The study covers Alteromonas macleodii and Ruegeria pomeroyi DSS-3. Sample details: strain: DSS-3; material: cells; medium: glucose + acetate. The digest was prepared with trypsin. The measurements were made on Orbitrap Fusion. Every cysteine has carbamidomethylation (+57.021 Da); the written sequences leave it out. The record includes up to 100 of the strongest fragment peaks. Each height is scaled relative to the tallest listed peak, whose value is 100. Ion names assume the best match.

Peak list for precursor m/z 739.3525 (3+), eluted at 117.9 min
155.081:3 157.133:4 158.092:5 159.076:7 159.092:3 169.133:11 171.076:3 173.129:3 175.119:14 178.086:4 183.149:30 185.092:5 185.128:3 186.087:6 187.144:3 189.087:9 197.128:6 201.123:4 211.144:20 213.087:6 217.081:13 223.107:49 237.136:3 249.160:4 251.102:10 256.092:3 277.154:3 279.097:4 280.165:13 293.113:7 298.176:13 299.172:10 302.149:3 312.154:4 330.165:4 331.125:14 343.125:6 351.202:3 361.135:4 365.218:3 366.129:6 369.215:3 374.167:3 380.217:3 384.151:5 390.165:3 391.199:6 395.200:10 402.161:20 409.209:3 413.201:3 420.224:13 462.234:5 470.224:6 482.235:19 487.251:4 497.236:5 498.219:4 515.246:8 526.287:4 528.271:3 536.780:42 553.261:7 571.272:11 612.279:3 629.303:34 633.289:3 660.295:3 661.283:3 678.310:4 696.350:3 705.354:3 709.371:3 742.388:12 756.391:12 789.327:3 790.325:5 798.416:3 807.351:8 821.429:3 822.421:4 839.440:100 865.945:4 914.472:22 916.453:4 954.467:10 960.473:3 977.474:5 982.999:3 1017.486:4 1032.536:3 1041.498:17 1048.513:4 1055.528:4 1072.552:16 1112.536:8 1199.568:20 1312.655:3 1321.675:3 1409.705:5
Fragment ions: 175.119 -> y1+ +R | 395.200 -> y3+ +GY | 482.235 -> y4+ +S | 629.303 -> y5+ +F | 742.388 -> y6+ +L | 839.440 -> y7+ +P | 420.224 -> y7++ | 954.467 -> y8+ +D | 1041.498 -> y9+ +S | 1112.536 -> y10+ +A | 1199.568 -> y11+ +S | 1312.655 -> y12+ +L | 1409.705 -> y13+ +P | 705.354 -> y13++ | 217.081 -> b2+ +SE | 331.125 -> b3+ +N | 402.161 -> b4+ +A | 515.246 -> b5+ +L | 678.310 -> b6+ +Y | 807.351 -> b7+ +E | 1017.486 -> b9+ +PL | 158.092 -> y1-NH3+ | 612.279 -> y5-NH3+ | 821.429 -> y7-H2O+ | 822.421 -> y7-NH3+ | 696.350 -> y13-H2O++ | 384.151 -> b4-H2O+ | 497.236 -> b5-H2O+ | 498.219 -> b5-NH3+ | 660.295 -> b6-H2O+ | 661.283 -> b6-NH3+ | 790.325 -> b7-NH3+ | 189.087 -> a2+ | 374.167 -> a4+ | 487.251 -> a5+ | 157.133 -> int AL-CO | 159.076 -> int SA | 173.129 -> int LS-CO | 183.149 -> int PL-CO | 185.092 -> int DP-CO | 185.128 -> int AL | 186.087 -> int NA | 201.123 -> int LS | 211.144 -> int PL | 213.087 -> int DP | 249.160 -> int LY-CO | 277.154 -> int LY | 280.165 -> int PLS-H2O | 293.113 -> int YE | 298.176 -> int PLS | 299.172 -> int NAL | 361.135 -> int SASD | 369.215 -> int PLSA | 390.165 -> int YEP | 413.201 -> int SDPL | 462.234 -> int NALY | 571.272 -> int PLSASD
Best candidate: SENALYEPLSASDPLFSGYR [0.99]
Modifications: none | Calculated monoisotopic mass: 2215.0433 Da | Mass error: -3.5 ppm | Explained intensity: 66% | Bonds covered: 17 of 19 | Protein: Uncharacterized protein (SPO3587, Q5LMH6) | Position in protein: 2-21 | Taxon: Ruegeria pomeroyi | Order taken from the database: S1-E2, G18-Y19